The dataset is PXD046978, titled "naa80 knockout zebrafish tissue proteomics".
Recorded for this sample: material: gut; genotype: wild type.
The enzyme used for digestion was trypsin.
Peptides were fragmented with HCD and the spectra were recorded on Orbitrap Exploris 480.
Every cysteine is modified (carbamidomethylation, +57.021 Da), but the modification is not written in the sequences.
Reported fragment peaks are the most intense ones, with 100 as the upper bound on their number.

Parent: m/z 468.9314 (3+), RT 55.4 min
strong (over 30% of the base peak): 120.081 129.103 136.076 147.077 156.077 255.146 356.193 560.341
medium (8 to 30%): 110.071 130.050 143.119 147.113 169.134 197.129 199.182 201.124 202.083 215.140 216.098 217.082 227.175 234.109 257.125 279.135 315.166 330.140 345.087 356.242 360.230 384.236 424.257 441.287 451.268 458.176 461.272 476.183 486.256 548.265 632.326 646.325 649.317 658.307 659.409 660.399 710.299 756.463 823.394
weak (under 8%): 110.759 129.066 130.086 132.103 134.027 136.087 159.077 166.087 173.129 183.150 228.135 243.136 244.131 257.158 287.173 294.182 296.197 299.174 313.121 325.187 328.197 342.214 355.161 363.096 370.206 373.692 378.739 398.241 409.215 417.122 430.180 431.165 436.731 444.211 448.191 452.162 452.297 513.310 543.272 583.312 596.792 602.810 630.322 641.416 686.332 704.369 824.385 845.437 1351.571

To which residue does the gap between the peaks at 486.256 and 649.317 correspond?
Taking the difference yields 163.061, in agreement with tyrosine (Y), residue mass 163.063.

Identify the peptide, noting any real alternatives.
DKELYPVVTGGVK (firm)

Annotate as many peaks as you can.
y(1) (147.113), y(4) (360.230), y(5) (461.272), y(6) (560.341), y(7) (659.409), y(8) (756.463), y(8)^2 (378.739), b(2) (244.131), b(4) (486.256), b(5) (649.317), b(6)^2 (373.692), b(7) (845.437), y(1)-18 (129.103), y(1)-17 (130.086), y(4)-18 (342.214), y(9)-18^2 (451.268), b(3)-18 (355.161), b(10)-17^2 (543.272), internal TGG (216.098), internal PVV (296.197), internal VTGG (315.166), imm Y (136.076)

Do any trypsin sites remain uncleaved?
n = 1; after K2.

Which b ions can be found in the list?
b2, b4, b5, b6 and b7.